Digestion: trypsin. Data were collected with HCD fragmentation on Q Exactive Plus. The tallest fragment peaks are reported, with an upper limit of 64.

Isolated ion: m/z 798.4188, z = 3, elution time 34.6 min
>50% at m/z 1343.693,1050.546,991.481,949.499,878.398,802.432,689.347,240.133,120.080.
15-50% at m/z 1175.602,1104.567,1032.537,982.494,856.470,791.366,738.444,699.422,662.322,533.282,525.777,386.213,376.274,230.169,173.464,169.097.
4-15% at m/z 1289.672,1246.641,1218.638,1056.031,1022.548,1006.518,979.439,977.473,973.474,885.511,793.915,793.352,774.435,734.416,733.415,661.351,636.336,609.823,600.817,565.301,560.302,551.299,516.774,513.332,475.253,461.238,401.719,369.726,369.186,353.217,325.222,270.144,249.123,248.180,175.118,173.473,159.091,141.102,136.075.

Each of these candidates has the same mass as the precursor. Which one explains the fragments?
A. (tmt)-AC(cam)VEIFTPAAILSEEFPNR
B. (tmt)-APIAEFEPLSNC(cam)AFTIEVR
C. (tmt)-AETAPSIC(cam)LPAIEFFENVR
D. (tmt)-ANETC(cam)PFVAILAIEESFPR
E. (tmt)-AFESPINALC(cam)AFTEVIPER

The answer is A.

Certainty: 99%
Ions assigned: 120.08 imm. F, 141.10 int PA-CO, 169.10 int PA, 175.12 y1, 230.17 tag ion, 240.13 int PAA, 249.12 int FT, 270.14 int TPA, 353.22 int PAAI, 369.19 y3-NH3, 386.21 y3, 461.24 b2, 533.28 y4, 560.30 b3, 661.35 a4, 662.32 y5, 689.35 b4, 774.44 a5, 791.37 y6, 802.43 b5, 878.40 y7, 949.50 b6, 973.47 y8-H2O, 991.48 y8, 1022.55 a7, 1032.54 b7-H2O, 1050.55 b7, 1104.57 y9, 1175.60 y10, 1218.64 b9, 1246.64 y11, 1289.67 b10, 1343.69 y12